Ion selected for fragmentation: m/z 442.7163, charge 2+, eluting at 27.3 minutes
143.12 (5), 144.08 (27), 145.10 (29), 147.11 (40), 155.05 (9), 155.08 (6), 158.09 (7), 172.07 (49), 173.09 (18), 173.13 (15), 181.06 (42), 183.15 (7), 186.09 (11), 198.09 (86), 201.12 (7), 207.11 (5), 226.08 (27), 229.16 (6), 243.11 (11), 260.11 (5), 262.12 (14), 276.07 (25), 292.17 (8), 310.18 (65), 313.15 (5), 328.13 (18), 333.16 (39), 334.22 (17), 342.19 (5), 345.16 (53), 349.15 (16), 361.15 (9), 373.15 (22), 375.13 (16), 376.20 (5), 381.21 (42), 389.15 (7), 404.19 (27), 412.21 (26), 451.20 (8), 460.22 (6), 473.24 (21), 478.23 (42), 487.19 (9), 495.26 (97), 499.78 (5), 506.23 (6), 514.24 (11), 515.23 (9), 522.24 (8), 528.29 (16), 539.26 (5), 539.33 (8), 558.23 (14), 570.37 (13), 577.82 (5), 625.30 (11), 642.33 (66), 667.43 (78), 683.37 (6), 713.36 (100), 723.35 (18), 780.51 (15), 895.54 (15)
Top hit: [Carbamyl]-QAFNAYK
Reliability: 80%
Observed mass: 883.418 Da
Explained peaks: y1 147.11 | y2 310.18 | y3 381.21 | y4 495.26 | y5 642.33 | y6 713.36 | b1 172.07 | b2 243.11 | y2-H2O 292.17 | y4-NH3 478.23 | y5-NH3 625.30 | y5-NH3++ 313.15 | b2-NH3 226.08 | b3-NH3 373.15 | b4-NH3 487.19 | b5-NH3 558.23 | a1 144.08 | int. NA-CO 158.09 | int. NA 186.09 | int. FN 262.12 | int. AFN 333.16 | int. NAY 349.15 | int. AFNA 404.19

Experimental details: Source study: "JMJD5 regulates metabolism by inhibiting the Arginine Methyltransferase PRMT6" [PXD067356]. The study covers Homo sapiens and Mus musculus. Sample details: genotype: JMJD5 catalytically dead mutant. Peptides were generated by digestion with trypsin. Which instrument and fragmentation? Orbitrap Fusion Lumos and HCD.